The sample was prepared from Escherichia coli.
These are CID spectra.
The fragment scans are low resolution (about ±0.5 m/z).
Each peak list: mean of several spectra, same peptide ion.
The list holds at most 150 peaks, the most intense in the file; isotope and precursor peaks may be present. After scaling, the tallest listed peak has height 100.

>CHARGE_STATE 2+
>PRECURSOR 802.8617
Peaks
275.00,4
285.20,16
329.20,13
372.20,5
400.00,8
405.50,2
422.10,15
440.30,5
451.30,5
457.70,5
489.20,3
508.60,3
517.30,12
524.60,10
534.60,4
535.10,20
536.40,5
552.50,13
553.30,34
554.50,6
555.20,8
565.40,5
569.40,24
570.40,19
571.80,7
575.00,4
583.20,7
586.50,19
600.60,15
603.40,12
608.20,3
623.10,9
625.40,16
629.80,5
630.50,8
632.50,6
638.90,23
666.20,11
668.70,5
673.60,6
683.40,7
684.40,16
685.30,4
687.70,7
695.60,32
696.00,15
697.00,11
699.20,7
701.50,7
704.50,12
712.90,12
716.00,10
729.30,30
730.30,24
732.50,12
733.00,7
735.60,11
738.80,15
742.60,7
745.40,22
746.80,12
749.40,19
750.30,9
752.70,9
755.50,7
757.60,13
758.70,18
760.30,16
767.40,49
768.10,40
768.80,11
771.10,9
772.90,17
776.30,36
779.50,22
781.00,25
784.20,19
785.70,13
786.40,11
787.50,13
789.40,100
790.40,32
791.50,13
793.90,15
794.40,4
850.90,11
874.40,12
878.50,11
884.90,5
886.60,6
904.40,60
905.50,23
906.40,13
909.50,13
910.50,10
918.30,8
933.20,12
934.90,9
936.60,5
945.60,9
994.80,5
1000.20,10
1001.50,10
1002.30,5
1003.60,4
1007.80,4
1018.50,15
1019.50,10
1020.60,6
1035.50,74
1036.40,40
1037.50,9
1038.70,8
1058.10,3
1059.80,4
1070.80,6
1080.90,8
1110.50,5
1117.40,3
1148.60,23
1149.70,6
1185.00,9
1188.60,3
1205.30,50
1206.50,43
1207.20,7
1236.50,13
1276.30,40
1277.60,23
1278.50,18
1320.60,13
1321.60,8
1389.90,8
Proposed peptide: TNLAGLMDGYFHHE [0.99]
Calculated monoisotopic mass: 1603.7089 Da; Species: Escherichia coli
Annotated peaks: 285.20 y2, 329.20 b3, 372.20 a4, 422.10 y3, 440.30 b5-NH3, 552.50 b6-H2O, 553.30 b6-NH3, 569.40 y4, 603.40 y10++, 638.90 y11++, 683.40 b7-H2O, 684.40 b7-NH3, 685.30 b7-NH3 M+1, 695.60 y12++, 701.50 b7, 732.50 y5, 789.40 y6, 790.40 y6 M+1, 793.90 precursor-H2O++, 904.40 y7, 905.50 y7 M+1, 1018.50 b10-H2O, 1035.50 y8, 1036.40 y8 M+1, 1148.60 y9, 1149.70 y9 M+1, 1205.30 y10, 1206.50 y10 M+1, 1276.30 y11, 1320.60 b12, 1321.60 b12 M+1